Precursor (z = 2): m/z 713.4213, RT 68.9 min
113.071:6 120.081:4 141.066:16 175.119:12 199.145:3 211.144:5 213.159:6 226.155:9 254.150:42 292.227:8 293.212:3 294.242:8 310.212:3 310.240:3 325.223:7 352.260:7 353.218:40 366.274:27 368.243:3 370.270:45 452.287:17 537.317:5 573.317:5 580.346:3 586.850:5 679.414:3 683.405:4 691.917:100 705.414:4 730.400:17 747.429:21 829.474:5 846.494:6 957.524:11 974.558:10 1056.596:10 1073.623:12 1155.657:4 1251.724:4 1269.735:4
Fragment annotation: 175.119 y1 | 747.429 y6 | 846.494 y7 | 974.558 y8 | 1073.623 y9 | 537.317 y9²⁺ | 586.850 y10²⁺ | 141.066 b1 | 254.150 b2 | 353.218 b3 | 452.287 b4 | 580.346 b5 | 679.414 b6 | 1251.724 b11 | 730.400 y6-NH3 | 829.474 y7-NH3 | 957.524 y8-NH3 | 1056.596 y9-NH3 | 1155.657 y10-NH3 | 113.071 a1 | 226.155 a2 | 325.223 a3 | 199.145 int. VV | 213.159 int. LV | 573.317 int. PTFAR | 120.081 Imm-F
Ranked matches:
1. [Carbamyl]-PLVVQVPTFARR: 99%
Mods: carbamylation on the N-terminus
Formula: C65H108N20O16
Monoisotopic mass: 1424.8252 Da
Intensity explained: 56%
Protein: E3 SUMO-protein ligase CBX4 (CBX4, O00257)
Position in protein: 78-89
Measured neutral mass: 1424.828 Da
Order not fixed by the main ion series: P7-R11

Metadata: The biological material was derived from Homo sapiens. Sample conditions: strain: U2OS; treatment: hydroxyurea; time: 24 h; extract: His10-SUMO-2 conjugate purification (denaturing). Enzymatic digestion was performed using trypsin. The method of fragmentation was HCD.